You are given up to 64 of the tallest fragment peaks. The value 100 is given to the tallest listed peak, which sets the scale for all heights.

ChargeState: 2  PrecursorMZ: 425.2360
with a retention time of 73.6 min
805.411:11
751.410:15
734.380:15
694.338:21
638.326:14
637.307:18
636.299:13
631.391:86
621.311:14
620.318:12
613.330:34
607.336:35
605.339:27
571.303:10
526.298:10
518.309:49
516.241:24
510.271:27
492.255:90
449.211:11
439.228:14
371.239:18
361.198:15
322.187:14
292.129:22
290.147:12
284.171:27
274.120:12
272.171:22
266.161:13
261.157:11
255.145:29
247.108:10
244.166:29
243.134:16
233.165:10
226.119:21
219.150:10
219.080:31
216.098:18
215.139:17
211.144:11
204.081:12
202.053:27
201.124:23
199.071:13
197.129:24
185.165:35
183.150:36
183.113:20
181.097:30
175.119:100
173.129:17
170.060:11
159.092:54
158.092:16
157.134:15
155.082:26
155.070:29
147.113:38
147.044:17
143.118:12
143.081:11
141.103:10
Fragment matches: 175.119 [y1+ +R], 272.171 [y2+ +P], 371.239 [y3+ +V], 518.309 [y4+ +F], 631.391 [y5+ +L], 219.080 [b2+ +AM(ox)], 158.092 [y1-NH3+], 255.145 [y2-NH3+], 155.082 [b2-CH4SO+]
Sequence: AM(ox)LFVPR, almost certain
Elemental formula: C39H64N10O9S
Bond coverage: 5 of 6
Source protein: Xaa-Pro aminopeptidase 3 (Xpnpep3, B5DEQ3)
Protein's organism: Rattus norvegicus

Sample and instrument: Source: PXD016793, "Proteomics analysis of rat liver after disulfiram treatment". The origin of the sample is Rattus norvegicus. The sample: strain: Sprague-Dawley; material: liver; treatment: disulfiram; dose: 100 mg/kg body weight; medium: standard diet; time: 12 weeks. Digested with trypsin. Run on Q Exactive, fragmented with HCD.